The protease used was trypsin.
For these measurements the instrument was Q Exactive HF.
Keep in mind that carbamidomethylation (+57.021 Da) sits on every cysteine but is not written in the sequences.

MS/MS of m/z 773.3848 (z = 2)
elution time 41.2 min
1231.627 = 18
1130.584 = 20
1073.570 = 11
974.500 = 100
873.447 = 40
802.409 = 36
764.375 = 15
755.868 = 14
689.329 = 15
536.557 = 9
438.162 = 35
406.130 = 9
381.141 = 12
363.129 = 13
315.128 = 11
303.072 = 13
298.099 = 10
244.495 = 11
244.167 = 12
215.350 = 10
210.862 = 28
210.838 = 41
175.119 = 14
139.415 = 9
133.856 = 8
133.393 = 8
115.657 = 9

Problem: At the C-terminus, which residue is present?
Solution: The residue is arginine (R).

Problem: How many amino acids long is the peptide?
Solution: 15 residues.

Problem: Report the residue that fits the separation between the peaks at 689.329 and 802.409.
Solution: The peaks are 113.080 apart, matching leucine or isoleucine (L/I) with residue mass 113.084.

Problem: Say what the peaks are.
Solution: 175.119 = y(1) +R; 689.329 = y(6); 802.409 = y(7) +L; 873.447 = y(8) +A; 974.500 = y(9) +T; 1073.570 = y(10) +V; 1130.584 = y(11) +G; 1231.627 = y(12) +T; 315.128 = b(3) +QGE; 298.099 = b(3)-NH3; 764.375 = parent-H2O 2+

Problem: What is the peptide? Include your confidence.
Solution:
- QGETGVTALNTNANR	99%

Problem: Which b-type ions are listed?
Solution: b3.

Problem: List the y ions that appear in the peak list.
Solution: y1, y6, y7, y8, y9, y10, y11 and y12.